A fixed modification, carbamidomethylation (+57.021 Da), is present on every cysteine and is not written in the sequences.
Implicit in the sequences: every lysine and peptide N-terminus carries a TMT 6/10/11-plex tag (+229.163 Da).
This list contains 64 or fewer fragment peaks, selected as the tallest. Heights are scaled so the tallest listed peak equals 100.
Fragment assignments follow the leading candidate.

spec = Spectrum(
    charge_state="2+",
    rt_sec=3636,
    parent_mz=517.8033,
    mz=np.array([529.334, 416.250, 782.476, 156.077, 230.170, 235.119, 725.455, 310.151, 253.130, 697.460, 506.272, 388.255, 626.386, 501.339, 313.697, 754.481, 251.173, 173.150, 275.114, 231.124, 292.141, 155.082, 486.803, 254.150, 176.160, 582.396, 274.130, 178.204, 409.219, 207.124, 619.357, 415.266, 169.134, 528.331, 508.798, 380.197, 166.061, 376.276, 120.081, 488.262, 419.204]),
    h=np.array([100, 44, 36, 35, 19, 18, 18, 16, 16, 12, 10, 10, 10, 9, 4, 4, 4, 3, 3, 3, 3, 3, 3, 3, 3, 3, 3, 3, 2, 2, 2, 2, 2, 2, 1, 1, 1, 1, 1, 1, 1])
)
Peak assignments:
156.077,y1 +H
253.130,y2 +P
310.151,y3 +G
409.219,y4 +V
506.272,y5 +P
619.357,y6 +L
416.250,b1 +W
529.334,b2 +L
626.386,b3 +P
725.455,b4 +V
782.476,b5 +G
235.119,y2-H2O
292.141,y3-H2O
388.255,a1
501.339,a2
697.460,a4
754.481,a5
508.798,precursor-H2O^2+
155.082,internal GP
254.150,internal PVG
230.170,intact tag
ID: WLPVGPH (99%)
Monoisotopic mass: 1033.5912 Da
Precursor mass error: +0.8 ppm
Intensity explained: 89%
Bonds covered: 6 of 6
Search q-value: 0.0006
Taxon: Mus musculus
Precursor neutral mass: 1033.592 Da
Cleavage: one end was not made by the enzyme
Stretches of unproven order: none

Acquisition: The biological source of the sample is Mus musculus. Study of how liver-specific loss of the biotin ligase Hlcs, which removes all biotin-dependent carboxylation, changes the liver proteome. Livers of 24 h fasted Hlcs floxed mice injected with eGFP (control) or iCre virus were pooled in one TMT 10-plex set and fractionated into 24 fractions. The sample: run type: fraction series; material: liver; genotype: Hlcs floxed; time: 24 h fasted; tmt mix: eGFP-injected control and iCre-injected Hlcs liver knockout; fraction: 10. Cleaved with trypsin. MS/MS on Orbitrap Fusion Lumos, fragmentation by HCD.